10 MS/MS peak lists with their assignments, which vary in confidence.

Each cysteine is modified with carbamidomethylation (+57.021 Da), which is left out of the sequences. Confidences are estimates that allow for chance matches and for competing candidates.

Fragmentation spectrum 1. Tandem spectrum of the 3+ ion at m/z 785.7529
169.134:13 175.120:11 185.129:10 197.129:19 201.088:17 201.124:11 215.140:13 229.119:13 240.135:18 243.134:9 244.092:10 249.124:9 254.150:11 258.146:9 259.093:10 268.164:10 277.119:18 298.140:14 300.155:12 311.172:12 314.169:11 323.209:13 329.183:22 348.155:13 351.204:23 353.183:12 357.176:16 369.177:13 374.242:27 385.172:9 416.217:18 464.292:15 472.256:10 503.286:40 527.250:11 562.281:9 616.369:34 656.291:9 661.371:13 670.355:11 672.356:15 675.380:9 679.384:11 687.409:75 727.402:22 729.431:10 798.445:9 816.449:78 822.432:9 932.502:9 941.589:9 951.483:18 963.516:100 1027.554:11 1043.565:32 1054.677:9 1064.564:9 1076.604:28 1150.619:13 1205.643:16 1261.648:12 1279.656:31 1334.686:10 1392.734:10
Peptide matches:
* EKAPGPVLGTAEELFEAIENLK (very high, 99%)
Elemental formula: C106H171N25O35; Organism: Streptomyces rimosus
Ion assignments:
169.134 13 PV-CO internal
175.120 11 unassigned
185.129 10 AI internal
197.129 19 PV internal
201.088 17 AE internal
201.124 11 unassigned
215.140 13 EL-CO internal
229.119 13 unassigned
240.135 18 b2-H2O
243.134 9 EL internal
244.092 10 EN internal
249.124 9 FE-CO internal
254.150 11 GPV internal
258.146 9 b2
259.093 10 EE internal
268.164 10 unassigned
277.119 18 FE internal
298.140 14 unassigned
300.155 12 unassigned
311.172 12 b3-H2O
314.169 11 EAI internal
323.209 13 unassigned
329.183 22 b3
348.155 13 FEA internal
351.204 23 PGPV internal
353.183 12 unassigned
357.176 16 IEN internal
369.177 13 unassigned
374.242 27 y3
385.172 9 unassigned
416.217 18 unassigned
464.292 15 unassigned
472.256 10 unassigned
503.286 40 y4
527.250 11 unassigned
562.281 9 unassigned
616.369 34 y5
656.291 9 unassigned
661.371 13 b7-H2O
670.355 11 unassigned
672.356 15 unassigned
675.380 9 unassigned
679.384 11 b7
687.409 75 y6
727.402 22 unassigned
729.431 10 unassigned
798.445 9 y7-H2O
816.449 78 y7
822.432 9 unassigned
932.502 9 unassigned
941.589 9 unassigned
951.483 18 unassigned
963.516 100 y8
1027.554 11 unassigned
1043.565 32 unassigned
1054.677 9 unassigned
1064.564 9 unassigned
1076.604 28 y9
1150.619 13 b12
1205.643 16 y10
1261.648 12 b13-H2O
1279.656 31 b13
1334.686 10 y11
1392.734 10 b14

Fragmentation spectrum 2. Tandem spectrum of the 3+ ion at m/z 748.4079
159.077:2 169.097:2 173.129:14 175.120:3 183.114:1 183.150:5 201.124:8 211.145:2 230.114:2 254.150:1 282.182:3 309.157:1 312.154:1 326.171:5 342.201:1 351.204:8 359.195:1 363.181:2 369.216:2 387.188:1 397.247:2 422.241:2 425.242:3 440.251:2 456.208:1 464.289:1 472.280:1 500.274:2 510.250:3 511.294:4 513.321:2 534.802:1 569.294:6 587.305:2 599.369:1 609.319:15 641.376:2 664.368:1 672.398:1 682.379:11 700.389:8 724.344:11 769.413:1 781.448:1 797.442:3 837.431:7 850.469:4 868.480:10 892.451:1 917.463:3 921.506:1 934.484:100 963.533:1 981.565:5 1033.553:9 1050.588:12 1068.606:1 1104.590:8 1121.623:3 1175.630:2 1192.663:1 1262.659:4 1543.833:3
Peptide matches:
* TVGTDLLPALSAAVPLDVFGMR (very high, 99%)
Elemental formula: C101H167N25O30S; Organism: Streptomyces rimosus
Ion assignments:
159.077 2 GT internal
169.097 2 PA internal
173.129 14 a2
175.120 3 y1
183.114 1 b2-H2O
183.150 5 LP-CO internal
201.124 8 b2
211.145 2 LP internal
230.114 2 SAA internal
254.150 1 unassigned
282.182 3 LPA internal
309.157 1 unassigned
312.154 1 unassigned
326.171 5 PLD internal
342.201 1 DLL internal
351.204 8 unassigned
359.195 1 b4
363.181 2 y3
369.216 2 PALS internal
387.188 1 GTDL internal
397.247 2 unassigned
422.241 2 unassigned
425.242 3 VPLD internal
440.251 2 PALSA internal
456.208 1 b5-H2O
464.289 1 unassigned
472.280 1 unassigned
500.274 2 unassigned
510.250 3 y4
511.294 4 unassigned
513.321 2 unassigned
534.802 1 unassigned
569.294 6 b6-H2O
587.305 2 b6
599.369 1 unassigned
609.319 15 y5
641.376 2 unassigned
664.368 1 unassigned
672.398 1 a7
682.379 11 b7-H2O
700.389 8 b7
724.344 11 y6
769.413 1 unassigned
781.448 1 unassigned
797.442 3 b8
837.431 7 y7
850.469 4 b9-H2O
868.480 10 b9
892.451 1 unassigned
917.463 3 y8-NH3
921.506 1 unassigned
934.484 100 y8
963.533 1 unassigned
981.565 5 b10
1033.553 9 y9
1050.588 12 b11-H2O
1068.606 1 b11
1104.590 8 y10
1121.623 3 b12-H2O
1175.630 2 y11
1192.663 1 b13-H2O
1262.659 4 y12
1543.833 3 y15

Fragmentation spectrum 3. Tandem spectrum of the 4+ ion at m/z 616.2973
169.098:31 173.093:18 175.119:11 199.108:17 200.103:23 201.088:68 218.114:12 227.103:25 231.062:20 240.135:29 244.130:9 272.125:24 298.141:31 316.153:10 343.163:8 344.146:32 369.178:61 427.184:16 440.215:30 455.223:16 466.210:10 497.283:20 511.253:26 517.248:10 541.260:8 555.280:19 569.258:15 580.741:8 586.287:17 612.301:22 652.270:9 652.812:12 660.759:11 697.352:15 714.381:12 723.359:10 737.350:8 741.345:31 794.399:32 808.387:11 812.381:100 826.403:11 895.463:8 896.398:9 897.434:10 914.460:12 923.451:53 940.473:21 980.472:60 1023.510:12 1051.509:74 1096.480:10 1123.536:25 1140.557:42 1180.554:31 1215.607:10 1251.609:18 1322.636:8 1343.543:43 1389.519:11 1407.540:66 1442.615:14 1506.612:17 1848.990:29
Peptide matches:
* AEDKPAEAPAAEAAPEAEKPAAEQA (very high, 99%)
Elemental formula: C104H164N28O41; Organism: Streptomyces rimosus
Ion assignments:
169.098 31 PA internal
173.093 18 a2
175.119 11 unassigned
199.108 17 PE-CO internal
200.103 23 y2-H2O
201.088 68 b2
218.114 12 y2
227.103 25 PE internal
231.062 20 unassigned
240.135 29 APA internal
244.130 9 DK internal
272.125 24 AEA internal
298.141 31 b6-NH3++
316.153 10 unassigned
343.163 8 AAEA internal
344.146 32 unassigned
369.178 61 PAEA internal
427.184 16 b4-NH3
440.215 30 PAAEA internal
455.223 16 b9++
466.210 10 unassigned
497.283 20 unassigned
511.253 26 PAAEAA internal
517.248 10 b11-H2O++
541.260 8 b5
555.280 19 PEAEK internal
569.258 15 y6-NH3
580.741 8 unassigned
586.287 17 y6
612.301 22 b6
652.270 9 unassigned
652.812 12 b14-H2O++
660.759 11 unassigned
697.352 15 y7-NH3
714.381 12 y7
723.359 10 unassigned
737.350 8 unassigned
741.345 31 b7
794.399 32 unassigned
808.387 11 unassigned
812.381 100 b8
826.403 11 y8-NH3
895.463 8 unassigned
896.398 9 unassigned
897.434 10 y9-NH3
914.460 12 y9
923.451 53 unassigned
940.473 21 unassigned
980.472 60 b10
1023.510 12 a11
1051.509 74 b11
1096.480 10 unassigned
1123.536 25 y11-NH3
1140.557 42 y11
1180.554 31 b12
1215.607 10 unassigned
1251.609 18 unassigned
1322.636 8 b14
1343.543 43 unassigned
1389.519 11 unassigned
1407.540 66 unassigned
1442.615 14 unassigned
1506.612 17 unassigned
1848.990 29 unassigned

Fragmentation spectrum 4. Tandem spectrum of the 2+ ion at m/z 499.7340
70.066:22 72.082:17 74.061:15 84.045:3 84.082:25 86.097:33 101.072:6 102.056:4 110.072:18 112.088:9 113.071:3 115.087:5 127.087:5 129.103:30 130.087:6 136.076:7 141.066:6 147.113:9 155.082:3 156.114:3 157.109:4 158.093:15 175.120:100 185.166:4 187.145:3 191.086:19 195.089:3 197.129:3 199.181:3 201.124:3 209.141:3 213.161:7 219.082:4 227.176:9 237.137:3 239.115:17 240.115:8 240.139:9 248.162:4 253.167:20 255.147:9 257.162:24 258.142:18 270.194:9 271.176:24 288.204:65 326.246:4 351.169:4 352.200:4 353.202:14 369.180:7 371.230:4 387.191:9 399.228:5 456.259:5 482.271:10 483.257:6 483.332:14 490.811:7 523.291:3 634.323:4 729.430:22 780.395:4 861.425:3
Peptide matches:
* M(ox)AEQAGFTK (high, 90%)
Elemental formula: C42H67N11O15S; Organism: Streptomyces rimosus
Ion assignments:
70.066 22 unassigned
72.082 17 unassigned
74.061 15 T immonium
84.045 3 E-H2O immonium
84.082 25 K-NH3 immonium
86.097 33 unassigned
101.072 6 Q immonium
102.056 4 E immonium
110.072 18 unassigned
112.088 9 unassigned
113.071 3 unassigned
115.087 5 unassigned
127.087 5 unassigned
129.103 30 y1-H2O
130.087 6 y1-NH3
136.076 7 unassigned
141.066 6 unassigned
147.113 9 y1
155.082 3 b2-CH4SO
156.114 3 unassigned
157.109 4 unassigned
158.093 15 unassigned
175.120 100 unassigned
185.166 4 unassigned
187.145 3 unassigned
191.086 19 a2
195.089 3 unassigned
197.129 3 unassigned
199.181 3 unassigned
201.124 3 unassigned
209.141 3 unassigned
213.161 7 unassigned
219.082 4 b2
227.176 9 unassigned
237.137 3 unassigned
239.115 17 unassigned
240.115 8 unassigned
240.139 9 unassigned
248.162 4 y2
253.167 20 unassigned
255.147 9 unassigned
257.162 24 unassigned
258.142 18 unassigned
270.194 9 unassigned
271.176 24 unassigned
288.204 65 unassigned
326.246 4 unassigned
351.169 4 unassigned
352.200 4 unassigned
353.202 14 unassigned
369.180 7 unassigned
371.230 4 unassigned
387.191 9 unassigned
399.228 5 unassigned
456.259 5 unassigned
482.271 10 unassigned
483.257 6 unassigned
483.332 14 unassigned
490.811 7 unassigned
523.291 3 y5
634.323 4 y6-NH3
729.430 22 unassigned
780.395 4 y7
861.425 3 unassigned

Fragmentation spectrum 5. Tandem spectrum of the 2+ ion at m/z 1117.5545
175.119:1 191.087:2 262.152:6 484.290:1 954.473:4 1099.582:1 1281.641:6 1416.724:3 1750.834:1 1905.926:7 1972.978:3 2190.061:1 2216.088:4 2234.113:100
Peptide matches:
* VIDRPEAGDGTNYLIVGSDSR (low, 60%)
Ion assignments:
175.119 1 y1
191.087 2 unassigned
262.152 6 y2
484.290 1 b4
954.473 4 unassigned
1099.582 1 unassigned
1281.641 6 y12
1416.724 3 unassigned
1750.834 1 y17
1905.926 7 unassigned
1972.978 3 b19
2190.061 1 unassigned
2216.088 4 unassigned
2234.113 100 precursor

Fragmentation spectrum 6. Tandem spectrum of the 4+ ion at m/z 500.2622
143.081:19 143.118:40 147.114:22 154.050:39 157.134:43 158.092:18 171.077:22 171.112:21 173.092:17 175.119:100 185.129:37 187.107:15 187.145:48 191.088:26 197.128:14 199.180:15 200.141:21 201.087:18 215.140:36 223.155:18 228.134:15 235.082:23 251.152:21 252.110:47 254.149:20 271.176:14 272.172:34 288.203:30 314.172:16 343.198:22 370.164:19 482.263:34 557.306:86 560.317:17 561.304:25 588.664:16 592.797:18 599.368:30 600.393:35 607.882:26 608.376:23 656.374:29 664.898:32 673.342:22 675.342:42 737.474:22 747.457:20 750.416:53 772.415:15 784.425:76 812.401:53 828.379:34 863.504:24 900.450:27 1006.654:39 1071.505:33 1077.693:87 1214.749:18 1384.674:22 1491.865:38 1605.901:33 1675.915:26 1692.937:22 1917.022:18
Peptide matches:
* SM(ox)ASNYNHALRPPVVAVR (very high, 99%)
Elemental formula: C86H140N28O25S; Organism: Streptomyces rimosus
Ion assignments:
143.081 19 unassigned
143.118 40 unassigned
147.114 22 unassigned
154.050 39 unassigned
157.134 43 unassigned
158.092 18 y1-NH3
171.077 22 b2-CH4SO
171.112 21 unassigned
173.092 17 unassigned
175.119 100 y1
185.129 37 unassigned
187.107 15 unassigned
187.145 48 unassigned
191.088 26 unassigned
197.128 14 unassigned
199.180 15 unassigned
200.141 21 unassigned
201.087 18 unassigned
215.140 36 unassigned
223.155 18 unassigned
228.134 15 unassigned
235.082 23 unassigned
251.152 21 unassigned
252.110 47 unassigned
254.149 20 unassigned
271.176 14 unassigned
272.172 34 unassigned
288.203 30 unassigned
314.172 16 unassigned
343.198 22 unassigned
370.164 19 unassigned
482.263 34 unassigned
557.306 86 unassigned
560.317 17 unassigned
561.304 25 unassigned
588.664 16 y16+++
592.797 18 unassigned
599.368 30 y11-NH3++
600.393 35 unassigned
607.882 26 y11++
608.376 23 unassigned
656.374 29 unassigned
664.898 32 y12++
673.342 22 unassigned
675.342 42 unassigned
737.474 22 y7
747.457 20 unassigned
750.416 53 unassigned
772.415 15 unassigned
784.425 76 unassigned
812.401 53 unassigned
828.379 34 unassigned
863.504 24 unassigned
900.450 27 unassigned
1006.654 39 y9
1071.505 33 unassigned
1077.693 87 y10
1214.749 18 y11
1384.674 22 unassigned
1491.865 38 y13
1605.901 33 y14
1675.915 26 y15-NH3
1692.937 22 y15
1917.022 18 unassigned

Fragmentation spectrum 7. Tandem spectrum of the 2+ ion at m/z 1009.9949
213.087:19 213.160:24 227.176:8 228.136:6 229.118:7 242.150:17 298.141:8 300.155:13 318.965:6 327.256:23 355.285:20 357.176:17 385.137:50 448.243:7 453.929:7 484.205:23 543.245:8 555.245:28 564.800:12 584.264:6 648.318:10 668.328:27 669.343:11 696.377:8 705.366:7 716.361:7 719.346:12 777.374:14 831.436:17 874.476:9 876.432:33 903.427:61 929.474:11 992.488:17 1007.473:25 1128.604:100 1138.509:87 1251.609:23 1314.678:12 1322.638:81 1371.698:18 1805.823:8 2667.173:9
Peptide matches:
* VLPDGDVAIMMVEAEATEK with an M+1 precursor (high, 90%)
Elemental formula: C86H144N20O31S2
Ion assignments:
213.087 19 PD internal
213.160 24 b2
227.176 8 unassigned
228.136 6 unassigned
229.118 7 VE internal
242.150 17 unassigned
298.141 8 unassigned
300.155 13 VEA internal
318.965 6 unassigned
327.256 23 unassigned
355.285 20 unassigned
357.176 17 unassigned
385.137 50 PDGD internal
448.243 7 y4
453.929 7 unassigned
484.205 23 PDGDV internal
543.245 8 unassigned
555.245 28 PDGDVA internal
564.800 12 unassigned
584.264 6 unassigned
648.318 10 y6
668.328 27 unassigned
669.343 11 unassigned
696.377 8 unassigned
705.366 7 unassigned
716.361 7 unassigned
719.346 12 unassigned
777.374 14 y7
831.436 17 unassigned
874.476 9 unassigned
876.432 33 y8
903.427 61 y17++
929.474 11 unassigned
992.488 17 unassigned
1007.473 25 y9
1128.604 100 unassigned
1138.509 87 y10
1251.609 23 y11
1314.678 12 unassigned
1322.638 81 y12
1371.698 18 unassigned
1805.823 8 y17
2667.173 9 unassigned

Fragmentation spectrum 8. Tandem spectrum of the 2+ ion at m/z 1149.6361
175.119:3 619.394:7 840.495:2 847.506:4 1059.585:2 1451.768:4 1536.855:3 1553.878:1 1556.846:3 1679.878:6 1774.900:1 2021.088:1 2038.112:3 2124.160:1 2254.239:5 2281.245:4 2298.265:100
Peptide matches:
* LFPNTATPLAGRPDIDFVVVR (high, 90%)
Elemental formula: C106H168N28O29; Organism: Streptomyces rimosus
Ion assignments:
175.119 3 y1
619.394 7 y5
840.495 2 unassigned
847.506 4 y7
1059.585 2 y9
1451.768 4 b14
1536.855 3 y14-NH3
1553.878 1 y14
1556.846 3 unassigned
1679.878 6 b16
1774.900 1 unassigned
2021.088 1 y19-NH3
2038.112 3 y19
2124.160 1 b20
2254.239 5 unassigned
2281.245 4 unassigned
2298.265 100 precursor

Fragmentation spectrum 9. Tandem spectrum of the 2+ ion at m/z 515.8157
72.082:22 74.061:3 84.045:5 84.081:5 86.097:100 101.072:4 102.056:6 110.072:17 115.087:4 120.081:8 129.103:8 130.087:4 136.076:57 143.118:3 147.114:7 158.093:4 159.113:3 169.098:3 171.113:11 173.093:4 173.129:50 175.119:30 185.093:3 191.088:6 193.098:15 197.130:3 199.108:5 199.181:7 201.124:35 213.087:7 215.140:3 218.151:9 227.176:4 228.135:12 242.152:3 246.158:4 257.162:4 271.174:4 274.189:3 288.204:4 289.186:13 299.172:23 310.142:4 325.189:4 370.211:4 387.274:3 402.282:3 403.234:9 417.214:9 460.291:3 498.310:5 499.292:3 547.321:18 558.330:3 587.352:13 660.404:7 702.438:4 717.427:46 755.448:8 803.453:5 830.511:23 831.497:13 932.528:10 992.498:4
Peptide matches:
* SLLGLSTALR (very high, 99%)
Elemental formula: C45H83N13O14; Organism: Streptomyces rimosus
Ion assignments:
72.082 22 unassigned
74.061 3 T immonium
84.045 5 unassigned
84.081 5 unassigned
86.097 100 L/I immonium
101.072 4 unassigned
102.056 6 unassigned
110.072 17 unassigned
115.087 4 unassigned
120.081 8 unassigned
129.103 8 unassigned
130.087 4 unassigned
136.076 57 unassigned
143.118 3 LG-CO internal
147.114 7 unassigned
158.093 4 y1-NH3
159.113 3 unassigned
169.098 3 unassigned
171.113 11 LG internal
173.093 4 TA internal
173.129 50 a2
175.119 30 y1
185.093 3 unassigned
191.088 6 unassigned
193.098 15 unassigned
197.130 3 unassigned
199.108 5 unassigned
199.181 7 LL-CO internal
201.124 35 b2
213.087 7 unassigned
215.140 3 unassigned
218.151 9 unassigned
227.176 4 LL internal
228.135 12 unassigned
242.152 3 unassigned
246.158 4 unassigned
257.162 4 unassigned
271.174 4 y2-NH3
274.189 3 unassigned
288.204 4 y2
289.186 13 unassigned
299.172 23 unassigned
310.142 4 unassigned
325.189 4 unassigned
370.211 4 unassigned
387.274 3 unassigned
402.282 3 unassigned
403.234 9 unassigned
417.214 9 unassigned
460.291 3 y4
498.310 5 unassigned
499.292 3 unassigned
547.321 18 y5
558.330 3 unassigned
587.352 13 unassigned
660.404 7 y6
702.438 4 unassigned
717.427 46 y7
755.448 8 unassigned
803.453 5 unassigned
830.511 23 y8
831.497 13 unassigned
932.528 10 unassigned
992.498 4 unassigned

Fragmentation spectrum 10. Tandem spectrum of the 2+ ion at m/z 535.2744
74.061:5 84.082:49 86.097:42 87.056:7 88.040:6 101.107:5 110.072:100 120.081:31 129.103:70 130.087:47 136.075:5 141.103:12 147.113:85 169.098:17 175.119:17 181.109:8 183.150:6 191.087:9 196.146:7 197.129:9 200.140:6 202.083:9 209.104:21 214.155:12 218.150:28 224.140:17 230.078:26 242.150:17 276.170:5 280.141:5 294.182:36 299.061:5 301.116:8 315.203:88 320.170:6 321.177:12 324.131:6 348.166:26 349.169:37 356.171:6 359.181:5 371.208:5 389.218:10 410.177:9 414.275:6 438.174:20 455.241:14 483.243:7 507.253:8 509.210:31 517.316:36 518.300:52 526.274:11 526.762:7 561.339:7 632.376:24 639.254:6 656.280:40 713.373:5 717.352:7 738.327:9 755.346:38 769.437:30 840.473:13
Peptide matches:
* NDAHAFVPAK (very high, 99%)
Elemental formula: C48H72N14O14; Organism: Streptomyces rimosus
Ion assignments:
74.061 5 unassigned
84.082 49 K-NH3 immonium
86.097 42 unassigned
87.056 7 a1
88.040 6 D immonium
101.107 5 K immonium
110.072 100 H immonium
120.081 31 F immonium
129.103 70 y1-H2O
130.087 47 y1-NH3
136.075 5 unassigned
141.103 12 PA-CO internal
147.113 85 y1
169.098 17 PA internal
175.119 17 unassigned
181.109 8 AH-CO internal
183.150 6 unassigned
191.087 9 unassigned
196.146 7 unassigned
197.129 9 VP internal
200.140 6 y2-H2O
202.083 9 a2
209.104 21 AH internal
214.155 12 unassigned
218.150 28 y2
224.140 17 unassigned
230.078 26 b2
242.150 17 unassigned
276.170 5 unassigned
280.141 5 AHA internal
294.182 36 unassigned
299.061 5 unassigned
301.116 8 b3
315.203 88 y3
320.170 6 unassigned
321.177 12 unassigned
324.131 6 DAH internal
348.166 26 unassigned
349.169 37 unassigned
356.171 6 HAF internal
359.181 5 unassigned
371.208 5 unassigned
389.218 10 unassigned
410.177 9 a4
414.275 6 y4
438.174 20 b4
455.241 14 HAFV internal
483.243 7 unassigned
507.253 8 unassigned
509.210 31 b5
517.316 36 unassigned
518.300 52 unassigned
526.274 11 precursor-H2O++
526.762 7 precursor-NH3++
561.339 7 y5
632.376 24 y6
639.254 6 b6-NH3
656.280 40 b6
713.373 5 unassigned
717.352 7 unassigned
738.327 9 b7-NH3
755.346 38 b7
769.437 30 y7
840.473 13 y8

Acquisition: organism=Streptomyces rimosus subsp. rimosus. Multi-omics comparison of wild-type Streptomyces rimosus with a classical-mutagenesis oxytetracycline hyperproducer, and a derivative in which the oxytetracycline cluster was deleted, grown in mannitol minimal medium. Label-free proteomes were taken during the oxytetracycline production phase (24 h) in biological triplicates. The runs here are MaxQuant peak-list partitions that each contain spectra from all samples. Proteins were digested with trypsin. Spectrometer: Q Exactive HF. The peak lists were processed by MaxQuant, which moves fragments of known charge to their 1+ m/z.